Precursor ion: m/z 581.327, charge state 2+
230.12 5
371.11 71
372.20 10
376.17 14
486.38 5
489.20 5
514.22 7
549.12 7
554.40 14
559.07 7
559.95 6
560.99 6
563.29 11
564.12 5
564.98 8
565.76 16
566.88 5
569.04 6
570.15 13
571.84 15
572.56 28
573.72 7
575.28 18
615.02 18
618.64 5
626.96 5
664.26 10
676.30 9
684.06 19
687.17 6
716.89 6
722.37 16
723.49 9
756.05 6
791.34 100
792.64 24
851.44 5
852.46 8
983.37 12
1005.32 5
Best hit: [TMT6plex]-LGFEDPVR
Match confidence: 0.85
Runners-up: none found
Modified residues: a TMT 6/10/11-plex tag on the N-terminus | Elemental formula: C50[13C]4H85N12[15N]O15 | Explained intensity: 42% | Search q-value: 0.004 | From protein: PH domain leucine-rich repeat-containing protein phosphatase 2 (Phlpp2, Q8BXA7) | Position in protein: 111-118 | Residues whose order the peaks leave open: L1-F3, P6-R8
Interpreted peaks: 371.11 = y3 | 486.38 = y4 | 572.56 = precursor-H2O^2 | 615.02 = y5 | 676.30 = b4 | 791.34 = b5

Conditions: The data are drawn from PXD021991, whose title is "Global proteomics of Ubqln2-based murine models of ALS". Species in the dataset: Homo sapiens and Mus musculus. Conditions of this sample: material: hippocampus; tmt channels: Ubqln2 knockout and wild type littermates mixed; method: TMT10-plex SPS-MS3, Orbitrap Fusion; fraction: 5. The digesting enzyme was trypsin. Fragmentation technique: CID. MS2 resolution: low (0.5 m/z tolerance).